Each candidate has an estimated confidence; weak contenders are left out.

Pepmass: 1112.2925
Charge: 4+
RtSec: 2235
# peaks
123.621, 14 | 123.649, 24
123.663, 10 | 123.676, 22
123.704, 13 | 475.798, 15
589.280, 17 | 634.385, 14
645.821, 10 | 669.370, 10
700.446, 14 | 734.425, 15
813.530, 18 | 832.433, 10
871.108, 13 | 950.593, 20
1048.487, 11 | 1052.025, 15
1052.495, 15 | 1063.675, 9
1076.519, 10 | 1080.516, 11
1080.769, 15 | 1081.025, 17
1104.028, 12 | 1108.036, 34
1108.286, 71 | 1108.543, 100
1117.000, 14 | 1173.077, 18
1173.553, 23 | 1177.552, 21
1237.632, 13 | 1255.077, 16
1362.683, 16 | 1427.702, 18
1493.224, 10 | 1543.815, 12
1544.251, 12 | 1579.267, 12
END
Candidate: RSPQSLYSEEIATMEGGHEELYNQNDAEGFIHLNGLRLK (confidence 90%)
Elemental formula: C192H297N55O65S | Calculated monoisotopic mass: 4445.1346 Da | From protein: Argininosuccinate synthase (argG, B2UP27) | Position in protein: 381-419 | Organism: Akkermansia muciniphila | Observed mass: 4445.141 Da | Stretches of unproven order: R1-L6, S8-E10, A12-E15, G16-D26, A27-E28, G29-F30, N34-K39
Fragment matches: y8++ at 475.798 | b10++ at 589.280 | y11++ at 634.385 | b11++ at 645.821 | b6 at 669.370 | y6 at 700.446 | y13++ at 734.425 | y7 at 813.530 | b7 at 832.433 | y8 at 950.593 | y9 at 1063.675 | precursor-NH3++++ at 1108.036 | precursor-NH3++++ 13C at 1108.286 | precursor-NH3++++ 13C2 at 1108.543 | b10 at 1177.552 | y24++ at 1362.683

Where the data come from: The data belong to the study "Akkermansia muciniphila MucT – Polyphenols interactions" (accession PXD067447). The sample was sourced from Akkermansia muciniphila ATCC BAA-835. Recorded for this sample: strain: MucT (ATCC BAA-835); material: cells; medium: basal medium; treatment: vehicle control; time: 21 h. The protein sample was treated with trypsin for digestion. Data were collected with HCD fragmentation on Orbitrap Exploris 480.